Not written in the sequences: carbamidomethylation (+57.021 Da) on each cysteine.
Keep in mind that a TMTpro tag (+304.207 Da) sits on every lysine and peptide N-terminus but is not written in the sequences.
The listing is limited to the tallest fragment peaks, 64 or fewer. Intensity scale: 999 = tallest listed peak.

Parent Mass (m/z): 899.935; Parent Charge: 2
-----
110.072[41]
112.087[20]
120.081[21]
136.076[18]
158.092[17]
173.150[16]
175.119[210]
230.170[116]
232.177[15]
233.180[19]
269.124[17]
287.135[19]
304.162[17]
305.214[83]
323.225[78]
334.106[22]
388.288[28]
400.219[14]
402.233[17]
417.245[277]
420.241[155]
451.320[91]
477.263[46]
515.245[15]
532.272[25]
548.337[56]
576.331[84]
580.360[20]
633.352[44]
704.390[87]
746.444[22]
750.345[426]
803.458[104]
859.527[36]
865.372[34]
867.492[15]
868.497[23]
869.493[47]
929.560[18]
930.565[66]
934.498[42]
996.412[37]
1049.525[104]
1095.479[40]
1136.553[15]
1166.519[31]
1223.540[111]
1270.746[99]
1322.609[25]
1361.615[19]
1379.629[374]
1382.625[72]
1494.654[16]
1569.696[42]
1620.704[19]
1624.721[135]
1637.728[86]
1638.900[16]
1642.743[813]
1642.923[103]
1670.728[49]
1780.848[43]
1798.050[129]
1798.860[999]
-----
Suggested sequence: DGVGAVMDSMDLER, 99%
Backbone bonds with an ion: 13 of 13; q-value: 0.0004; Precursor neutral mass: 1797.855 Da
Explained peaks: y1 175.119, y2 304.162, y3 417.245, y4 532.272, y6 750.345, y7 865.372, y8 996.412, y9 1095.479, y10 1166.519, y11 1223.540, y12 1322.609, y13 1379.629, b1 420.241, b2 477.263, b3 576.331, b4 633.352, b5 704.390, b6 803.458, b7 934.498, b8 1049.525, b9 1136.553, b11 1382.625, y1-NH3 158.092, y2-NH3 287.135, y3-NH3 400.219, y4-NH3 515.245, y13-H2O 1361.615, a3 548.337, precursor 1798.860, internal MDS 334.106, imm. R-NH3 112.087, whole tag 305.214

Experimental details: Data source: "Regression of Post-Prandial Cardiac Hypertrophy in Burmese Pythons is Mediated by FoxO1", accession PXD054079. Biological source: Python bivittatus. The sample: material: heart ventricle tissue; mixed: pooled feeding timepoints (TMT multiplex). The digesting enzyme was trypsin. Measured on Q Exactive HF-X. Processing: isotope clusters collapsed and converted to charge 1; other peaks left as measured.